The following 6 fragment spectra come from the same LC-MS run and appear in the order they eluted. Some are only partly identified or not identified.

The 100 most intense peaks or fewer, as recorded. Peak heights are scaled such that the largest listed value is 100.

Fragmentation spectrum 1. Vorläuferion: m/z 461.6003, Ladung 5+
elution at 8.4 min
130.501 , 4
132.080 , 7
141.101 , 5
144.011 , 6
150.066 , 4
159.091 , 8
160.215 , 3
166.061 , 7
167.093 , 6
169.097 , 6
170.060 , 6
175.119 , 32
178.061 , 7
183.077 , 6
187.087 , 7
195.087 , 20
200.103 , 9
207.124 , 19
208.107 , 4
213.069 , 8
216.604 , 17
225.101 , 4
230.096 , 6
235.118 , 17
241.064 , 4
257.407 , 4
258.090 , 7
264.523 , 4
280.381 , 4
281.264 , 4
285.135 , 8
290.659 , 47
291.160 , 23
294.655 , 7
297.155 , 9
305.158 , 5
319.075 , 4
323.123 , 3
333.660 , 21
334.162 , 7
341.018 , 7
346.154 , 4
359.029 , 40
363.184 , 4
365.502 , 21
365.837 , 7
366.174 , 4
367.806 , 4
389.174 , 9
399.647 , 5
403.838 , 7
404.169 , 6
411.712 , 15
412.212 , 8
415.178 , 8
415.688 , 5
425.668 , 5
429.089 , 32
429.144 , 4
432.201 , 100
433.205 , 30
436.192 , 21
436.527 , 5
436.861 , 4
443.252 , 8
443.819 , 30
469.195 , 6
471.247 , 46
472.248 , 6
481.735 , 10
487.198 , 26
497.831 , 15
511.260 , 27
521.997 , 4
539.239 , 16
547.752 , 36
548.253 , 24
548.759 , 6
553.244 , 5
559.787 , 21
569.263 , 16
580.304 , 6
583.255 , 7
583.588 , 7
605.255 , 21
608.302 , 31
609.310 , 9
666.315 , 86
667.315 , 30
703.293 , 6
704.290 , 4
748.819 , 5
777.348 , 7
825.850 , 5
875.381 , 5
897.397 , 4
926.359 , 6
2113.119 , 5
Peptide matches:
#1 GRAWGHPC(cam)EMC(cam)PAQPHPC(cam)R (90%)
Mass error: -2.9 ppm; Species: Homo sapiens
Annotation: 175.119 -> y1; 432.201 -> y3; 216.604 -> y3²⁺; 569.263 -> y4; 285.135 -> y4²⁺; 666.315 -> y5; 333.660 -> y5²⁺; 481.735 -> y8²⁺; 471.247 -> b4; 415.178 -> y3-NH3; 777.348 -> y6-NH3; 389.174 -> y6-NH3²⁺; 443.252 -> a4; 297.155 -> internal-PAQ; 159.091 -> imm W; 334.162 -> y5²⁺+i; 433.205 -> y3+i; 472.248 -> b4+i; 667.315 -> y5+i

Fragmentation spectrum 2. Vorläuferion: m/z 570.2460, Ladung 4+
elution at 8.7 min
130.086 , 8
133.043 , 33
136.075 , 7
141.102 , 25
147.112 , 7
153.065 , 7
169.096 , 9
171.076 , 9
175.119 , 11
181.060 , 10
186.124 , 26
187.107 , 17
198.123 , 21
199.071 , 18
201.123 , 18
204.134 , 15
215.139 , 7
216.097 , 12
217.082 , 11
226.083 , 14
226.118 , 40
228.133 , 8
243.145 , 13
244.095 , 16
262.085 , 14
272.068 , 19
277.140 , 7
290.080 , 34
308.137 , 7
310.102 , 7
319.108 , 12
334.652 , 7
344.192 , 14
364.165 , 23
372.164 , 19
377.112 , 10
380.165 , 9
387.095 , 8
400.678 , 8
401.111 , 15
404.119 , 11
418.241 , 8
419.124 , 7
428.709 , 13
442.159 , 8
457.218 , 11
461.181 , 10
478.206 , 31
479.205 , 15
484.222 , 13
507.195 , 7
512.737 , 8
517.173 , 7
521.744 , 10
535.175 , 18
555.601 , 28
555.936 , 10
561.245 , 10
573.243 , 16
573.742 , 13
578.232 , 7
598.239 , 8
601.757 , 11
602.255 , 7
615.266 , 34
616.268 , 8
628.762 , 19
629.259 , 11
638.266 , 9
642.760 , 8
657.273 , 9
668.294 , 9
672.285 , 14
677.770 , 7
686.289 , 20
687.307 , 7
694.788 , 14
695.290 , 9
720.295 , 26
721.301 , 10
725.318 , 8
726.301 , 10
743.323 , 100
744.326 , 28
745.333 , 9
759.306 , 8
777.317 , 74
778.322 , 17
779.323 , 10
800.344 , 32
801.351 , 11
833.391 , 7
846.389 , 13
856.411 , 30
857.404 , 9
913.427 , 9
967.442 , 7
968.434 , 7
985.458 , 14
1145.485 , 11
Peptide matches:
#1 (cam)-GKTGC(cam)TDINEC(cam)EIGAHNC(cam)GK (70%)
#2 something unlisted (30%)
Annotation: 147.112 -> y1; 204.134 -> y2; 364.165 -> y3; 478.206 -> y4; 615.266 -> y5; 308.137 -> y5²⁺; 743.323 -> y7; 372.164 -> y7²⁺; 856.411 -> y8; 428.709 -> y8²⁺; 985.458 -> y9; 1145.485 -> y10; 573.243 -> y10²⁺; 694.788 -> y12²⁺; 243.145 -> b2; 344.192 -> b3; 561.245 -> b5; 777.317 -> b7; 130.086 -> y1-NH3; 186.124 -> y2-H2O; 187.107 -> y2-NH3; 461.181 -> y4-NH3; 598.239 -> y5-NH3; 726.301 -> y7-NH3; 967.442 -> y9-H2O; 484.222 -> y9-H2O²⁺; 628.762 -> y11-H2O²⁺; 226.118 -> b2-NH3; 759.306 -> b7-H2O; 199.071 -> internal-TD-H2O; 217.082 -> internal-TD; 228.133 -> internal-IN; 262.085 -> internal-C(cam)T; 272.068 -> internal-EC(cam)-H2O; 290.080 -> internal-EC(cam); 319.108 -> internal-TGC(cam); 377.112 -> internal-C(cam)TD; 380.165 -> internal-GAHN; 401.111 -> internal-EC(cam)E-H2O; 419.124 -> internal-EC(cam)E; 133.043 -> imm C(cam); 573.742 -> y10²⁺+i; 616.268 -> y5+i; 629.259 -> y11-H2O²⁺+i; 695.290 -> y12²⁺+i; 744.326 -> y7+i; 745.333 -> y7+2i; 778.322 -> b7+i; 779.323 -> b7+2i

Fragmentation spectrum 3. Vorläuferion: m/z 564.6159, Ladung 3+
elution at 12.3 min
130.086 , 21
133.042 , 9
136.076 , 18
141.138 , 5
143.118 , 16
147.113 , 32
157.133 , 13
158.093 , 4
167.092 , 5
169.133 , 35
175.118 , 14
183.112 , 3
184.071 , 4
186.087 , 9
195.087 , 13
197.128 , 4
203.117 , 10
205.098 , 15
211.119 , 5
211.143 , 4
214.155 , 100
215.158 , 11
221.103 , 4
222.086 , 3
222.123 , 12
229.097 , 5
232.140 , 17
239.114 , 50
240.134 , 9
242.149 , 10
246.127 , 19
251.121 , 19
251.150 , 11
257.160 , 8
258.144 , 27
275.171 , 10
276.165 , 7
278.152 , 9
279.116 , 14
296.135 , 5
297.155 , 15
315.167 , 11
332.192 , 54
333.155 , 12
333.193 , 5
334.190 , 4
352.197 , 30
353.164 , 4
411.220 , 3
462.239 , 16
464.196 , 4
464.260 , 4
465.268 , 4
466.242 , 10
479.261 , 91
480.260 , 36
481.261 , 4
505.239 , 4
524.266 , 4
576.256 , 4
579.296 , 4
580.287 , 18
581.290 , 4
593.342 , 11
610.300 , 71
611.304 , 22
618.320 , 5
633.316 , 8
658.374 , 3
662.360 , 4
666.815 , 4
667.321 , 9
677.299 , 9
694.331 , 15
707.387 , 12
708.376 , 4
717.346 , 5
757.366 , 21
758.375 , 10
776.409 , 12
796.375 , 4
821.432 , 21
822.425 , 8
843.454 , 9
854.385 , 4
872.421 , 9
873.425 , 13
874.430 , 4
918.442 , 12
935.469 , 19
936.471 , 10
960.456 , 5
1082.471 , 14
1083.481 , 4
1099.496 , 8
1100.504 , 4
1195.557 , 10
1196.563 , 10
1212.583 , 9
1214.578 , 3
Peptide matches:
#1 (cam)-AITHLNNNFMFGQK (70%)
#2 something unlisted (30%)
Annotation: 147.113 -> y1; 275.171 -> y2; 332.192 -> y3; 479.261 -> y4; 240.134 -> y4²⁺; 610.300 -> y5; 757.366 -> y6; 1099.496 -> y9; 1212.583 -> y10; 242.149 -> b2; 593.342 -> b5; 707.387 -> b6; 821.432 -> b7; 411.220 -> b7²⁺; 935.469 -> b8; 130.086 -> y1-NH3; 257.160 -> y2-H2O; 258.144 -> y2-NH3; 315.167 -> y3-NH3; 854.385 -> y7-NH3; 1082.471 -> y9-NH3; 666.815 -> y11-NH3²⁺; 462.239 -> b4-H2O; 918.442 -> b8-NH3; 1195.557 -> b10-H2O; 1196.563 -> b10-NH3; 214.155 -> a2; 158.093 -> internal-GQ-CO; 186.087 -> internal-GQ; 205.098 -> internal-FG; 211.119 -> internal-TH-CO; 221.103 -> internal-TH-H2O; 239.114 -> internal-TH; 251.121 -> internal-FM-CO; 251.150 -> internal-HL; 279.116 -> internal-FM; 333.155 -> internal-FGQ; 334.190 -> internal-ITH-H2O; 352.197 -> internal-ITH; 464.196 -> internal-MFGQ; 466.242 -> internal-THLN; 215.158 -> a2+i; 333.193 -> y3+i; 611.304 -> y5+i; 758.375 -> y6+i; 936.471 -> b8+i; 1083.481 -> y9-NH3+i; 1100.504 -> y9+i

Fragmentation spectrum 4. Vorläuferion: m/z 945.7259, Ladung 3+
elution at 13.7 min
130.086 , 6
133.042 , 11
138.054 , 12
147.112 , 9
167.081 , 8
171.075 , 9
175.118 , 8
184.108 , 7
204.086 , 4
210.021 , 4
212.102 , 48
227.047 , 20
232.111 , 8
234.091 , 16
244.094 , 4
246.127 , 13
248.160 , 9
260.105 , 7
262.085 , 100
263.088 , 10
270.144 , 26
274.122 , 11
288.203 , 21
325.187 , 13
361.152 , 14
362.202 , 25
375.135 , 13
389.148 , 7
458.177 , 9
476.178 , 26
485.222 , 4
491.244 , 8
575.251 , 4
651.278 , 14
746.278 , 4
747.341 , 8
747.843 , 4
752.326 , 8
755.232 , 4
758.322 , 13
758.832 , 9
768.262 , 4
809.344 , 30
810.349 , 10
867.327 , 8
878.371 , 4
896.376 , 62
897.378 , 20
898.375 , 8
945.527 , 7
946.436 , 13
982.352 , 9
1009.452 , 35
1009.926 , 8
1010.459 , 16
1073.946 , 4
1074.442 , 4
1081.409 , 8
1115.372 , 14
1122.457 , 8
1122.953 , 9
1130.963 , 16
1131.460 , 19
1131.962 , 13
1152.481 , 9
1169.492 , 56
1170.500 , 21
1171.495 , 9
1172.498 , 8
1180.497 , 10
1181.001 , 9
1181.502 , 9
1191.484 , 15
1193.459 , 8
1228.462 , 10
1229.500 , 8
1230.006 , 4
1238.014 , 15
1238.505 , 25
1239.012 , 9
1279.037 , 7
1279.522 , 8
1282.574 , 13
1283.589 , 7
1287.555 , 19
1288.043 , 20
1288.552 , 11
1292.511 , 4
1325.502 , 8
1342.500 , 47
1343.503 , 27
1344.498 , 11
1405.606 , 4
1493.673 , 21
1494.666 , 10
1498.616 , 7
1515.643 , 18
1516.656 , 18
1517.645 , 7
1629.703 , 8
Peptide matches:
#1 TC(cam)VDVNEC(cam)DLNPNIC(cam)LSGTC(cam)ENTK, carrying a sodium ion in place of a proton (+21.982 Da) at an undetermined site (90%)
Species: Homo sapiens
Annotation: 147.112 -> y1; 248.160 -> y2; 362.202 -> y3; 491.244 -> y4; 246.127 -> y4²⁺; 651.278 -> y5; 752.326 -> y6; 809.344 -> y7; 896.376 -> y8; 1009.452 -> y9; 1169.492 -> y10; 1282.574 -> y11; 1493.673 -> y13; 747.341 -> y13²⁺; 1073.946 -> y18²⁺; 1130.963 -> y19²⁺; 1180.497 -> y20²⁺; 1238.014 -> y21²⁺; 1287.555 -> y22²⁺; 262.085 -> b2; 361.152 -> b3; 476.178 -> b4; 575.251 -> b5; 1115.372 -> b9; 1228.462 -> b10; 1342.500 -> b11; 130.086 -> y1-NH3; 878.371 -> y8-H2O; 1152.481 -> y10-NH3; 1122.457 -> y19-NH3²⁺; 1229.500 -> y21-NH3²⁺; 1279.037 -> y22-NH3²⁺; 458.177 -> b4-H2O; 234.091 -> a2; 184.108 -> internal-NP-CO; 212.102 -> internal-NP; 232.111 -> internal-C(cam)V-CO; 244.094 -> internal-EN; 260.105 -> internal-C(cam)V; 274.122 -> internal-IC(cam); 325.187 -> internal-LNP; 375.135 -> internal-C(cam)VD; 389.148 -> internal-C(cam)DL; 133.042 -> imm C(cam); 263.088 -> b2+i; 747.843 -> y13²⁺+i; 810.349 -> y7+i; 897.378 -> y8+i; 898.375 -> y8+2i; 1010.459 -> y9+i; 1074.442 -> y18²⁺+i; 1122.953 -> y19-NH3²⁺+i; 1131.460 -> y19²⁺+i; 1131.962 -> y19²⁺+2i; 1170.500 -> y10+i; 1171.495 -> y10+2i; 1172.498 -> y10+3i; 1181.001 -> y20²⁺+i; 1181.502 -> y20²⁺+2i; 1230.006 -> y21-NH3²⁺+i; 1238.505 -> y21²⁺+i; 1239.012 -> y21²⁺+2i; 1343.503 -> b11+i; 1344.498 -> b11+2i; 1494.666 -> y13+i

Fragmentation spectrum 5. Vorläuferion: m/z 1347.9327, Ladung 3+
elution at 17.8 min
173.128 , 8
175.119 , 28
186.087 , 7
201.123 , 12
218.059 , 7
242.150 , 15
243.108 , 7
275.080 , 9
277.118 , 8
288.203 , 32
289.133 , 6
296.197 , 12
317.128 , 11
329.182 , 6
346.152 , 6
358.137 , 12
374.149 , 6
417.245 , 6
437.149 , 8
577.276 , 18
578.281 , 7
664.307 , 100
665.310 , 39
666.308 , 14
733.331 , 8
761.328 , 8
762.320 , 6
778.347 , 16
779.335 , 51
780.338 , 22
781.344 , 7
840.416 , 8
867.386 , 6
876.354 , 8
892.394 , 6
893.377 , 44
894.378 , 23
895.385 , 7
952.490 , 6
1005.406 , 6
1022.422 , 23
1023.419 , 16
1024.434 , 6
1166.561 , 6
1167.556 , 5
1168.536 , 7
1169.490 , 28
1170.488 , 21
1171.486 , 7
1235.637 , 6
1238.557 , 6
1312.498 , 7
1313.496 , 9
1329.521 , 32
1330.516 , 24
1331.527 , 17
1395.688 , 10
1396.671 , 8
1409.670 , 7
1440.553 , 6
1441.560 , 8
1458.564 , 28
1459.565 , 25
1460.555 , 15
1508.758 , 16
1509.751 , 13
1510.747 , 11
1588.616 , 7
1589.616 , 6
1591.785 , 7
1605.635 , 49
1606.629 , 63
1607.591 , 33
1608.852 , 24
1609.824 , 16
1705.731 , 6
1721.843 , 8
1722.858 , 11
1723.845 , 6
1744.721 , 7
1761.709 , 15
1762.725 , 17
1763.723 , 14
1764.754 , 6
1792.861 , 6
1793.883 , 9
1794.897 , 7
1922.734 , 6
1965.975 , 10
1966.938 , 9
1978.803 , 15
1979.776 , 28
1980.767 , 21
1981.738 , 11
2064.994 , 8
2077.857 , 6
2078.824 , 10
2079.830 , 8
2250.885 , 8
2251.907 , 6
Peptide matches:
#1 LSLQNTAEIQHC(cam)LVNAGDVGC(cam)GVFEC(cam)FEN(deam)NSC(cam)EIR (55%)
#2 LSLQNTAEIQHC(cam)LVNAGDVGC(cam)GVFEC(cam)FENN(deam)SC(cam)EIR (45%)
Localization is not certain.
Species: Homo sapiens
Annotation for the first candidate: 175.119 -> y1; 288.203 -> y2; 417.245 -> y3; 577.276 -> y4; 664.307 -> y5; 778.347 -> y6; 893.377 -> y7; 1022.422 -> y8; 1169.490 -> y9; 1329.521 -> y10; 1458.564 -> y11; 1605.635 -> y12; 1761.709 -> y14; 2077.857 -> y17; 201.123 -> b2; 1235.637 -> b11; 1508.758 -> b13; 1721.843 -> b15; 761.328 -> y6-NH3; 876.354 -> y7-NH3; 1005.406 -> y8-NH3; 1312.498 -> y10-NH3; 1440.553 -> y11-H2O; 1588.616 -> y12-NH3; 296.197 -> b3-H2O; 840.416 -> b8-NH3; 173.128 -> a2; 186.087 -> internal-NA; 218.059 -> internal-GC(cam); 242.150 -> internal-LQ; 243.108 -> internal-QN; 275.080 -> internal-GC(cam)G; 277.118 -> internal-FE; 317.128 -> internal-VGC(cam); 329.182 -> internal-SLQ; 358.137 -> internal-NAGD; 374.149 -> internal-VGC(cam)G; 437.149 -> internal-FEC(cam); 578.281 -> y4+i; 665.310 -> y5+i; 666.308 -> y5+2i; 894.378 -> y7+i; 895.385 -> y7+2i; 1023.419 -> y8+i; 1170.488 -> y9+i; 1171.486 -> y9+2i; 1313.496 -> y10-NH3+i; 1330.516 -> y10+i; 1331.527 -> y10+2i; 1441.560 -> y11-H2O+i; 1459.565 -> y11+i; 1509.751 -> b13+i; 1510.747 -> b13+2i; 1589.616 -> y12-NH3+i; 1606.629 -> y12+i; 1722.858 -> b15+i; 1762.725 -> y14+i; 1763.723 -> y14+2i

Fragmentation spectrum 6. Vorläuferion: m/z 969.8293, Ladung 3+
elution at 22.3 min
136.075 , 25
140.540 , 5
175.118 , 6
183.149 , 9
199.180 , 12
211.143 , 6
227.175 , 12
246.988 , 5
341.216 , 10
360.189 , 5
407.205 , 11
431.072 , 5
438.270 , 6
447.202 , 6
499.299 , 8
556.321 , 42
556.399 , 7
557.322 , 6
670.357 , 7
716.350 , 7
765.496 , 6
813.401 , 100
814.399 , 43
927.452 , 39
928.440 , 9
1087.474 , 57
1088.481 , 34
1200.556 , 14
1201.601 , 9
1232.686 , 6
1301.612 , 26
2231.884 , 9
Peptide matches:
#1 ILNPIYSITTDVLYTIC(cam)NPC(cam)GPVQR (99%)
Mass error: -0.3 ppm; Species: Homo sapiens
Annotation: 175.118 -> y1; 499.299 -> y4; 556.321 -> y5; 716.350 -> y6; 813.401 -> y7; 407.205 -> y7²⁺; 927.452 -> y8; 1087.474 -> y9; 1200.556 -> y10; 1301.612 -> y11; 227.175 -> b2; 341.216 -> b3; 438.270 -> b4; 199.180 -> a2; 183.149 -> internal-PI-CO; 211.143 -> internal-PI; 136.075 -> imm Y; 557.322 -> y5+i; 814.399 -> y7+i; 1088.481 -> y9+i

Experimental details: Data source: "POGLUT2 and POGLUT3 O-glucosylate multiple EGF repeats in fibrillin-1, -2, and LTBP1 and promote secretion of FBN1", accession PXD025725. The sample is from Homo sapiens. Experimental condition: strain: HEK293T; material: recombinant protein purified from conditioned medium; genotype: wild type; protein: FBN1 N-terminal fragment. Digest: trypsin. These are HCD spectra acquired on Q Exactive.